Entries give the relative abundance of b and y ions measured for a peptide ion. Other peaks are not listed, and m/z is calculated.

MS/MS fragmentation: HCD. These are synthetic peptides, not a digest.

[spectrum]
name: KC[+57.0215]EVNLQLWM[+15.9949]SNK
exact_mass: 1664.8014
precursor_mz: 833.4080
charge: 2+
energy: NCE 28
M/Z	Rel. Int.	annotation
147.113	0.23	y1
261.156	0.32	y2
289.133	0.50	b2
348.188	0.83	y3
418.175	0.24	b3
495.223	0.73	y4
517.244	0.54	b4
631.287	0.19	b5
681.302	0.96	y5
744.371	0.52	b6
760.355	0.12	b12++
769.361	0.33	y12++
794.387	0.95	y6
872.429	0.55	b7
922.445	0.84	y7
985.514	0.77	b8
1035.529	0.51	y8
1149.572	1.00	y9
1171.593	0.45	b9
1248.641	0.46	y10
1318.628	0.32	b10
1377.683	0.64	y11
1405.660	0.15	b11
1519.703	0.13	b12
1537.714	0.68	y12

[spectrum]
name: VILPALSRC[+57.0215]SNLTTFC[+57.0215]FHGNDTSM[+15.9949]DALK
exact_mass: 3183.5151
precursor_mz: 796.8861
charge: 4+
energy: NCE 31
M/Z	Rel. Int.	annotation
147.113	0.18	y1
166.121	0.01	y3++
213.160	1.00	b2
260.197	0.12	y2
326.244	0.09	b3
331.234	0.11	y3
446.261	0.02	y4
602.767	0.09	y11++
676.301	0.03	y12++
756.316	0.09	y13++
781.376	0.04	y7
829.851	0.06	y14++
860.042	0.02	y22+++
880.374	0.08	y15++
896.403	0.03	y8
897.737	0.09	y23+++
921.416	0.11	y24+++
930.898	0.10	y16++
953.767	0.56	y25+++
991.461	0.24	y26+++
1010.446	0.03	y9
1067.467	0.20	y10
1204.526	0.08	y11

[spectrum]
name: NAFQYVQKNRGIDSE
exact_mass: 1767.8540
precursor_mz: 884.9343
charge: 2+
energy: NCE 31
M/Z	Rel. Int.	annotation
148.060	0.03	y1
186.087	0.54	b2
235.092	0.04	y2
333.156	0.75	b3
350.119	0.03	y3
461.214	0.32	b4
520.225	0.03	y5
523.765	0.02	y9++
573.299	0.04	y10++
624.278	0.33	b5
625.325	0.09	b10++
653.836	0.09	b11++
654.831	0.17	y11++
676.326	0.14	y6
718.860	0.26	y12++
723.346	0.14	b6
767.892	1.00	b13++
790.369	0.43	y7
792.394	0.72	y13++
811.408	0.07	b14++
827.913	0.21	y14++
851.405	0.03	b7
918.464	0.41	y8
1046.522	0.66	y9
1093.542	0.03	b9
1145.591	0.60	y10
1249.644	0.04	b10
1308.654	0.67	y11
1436.713	0.30	y12
1583.781	0.08	y13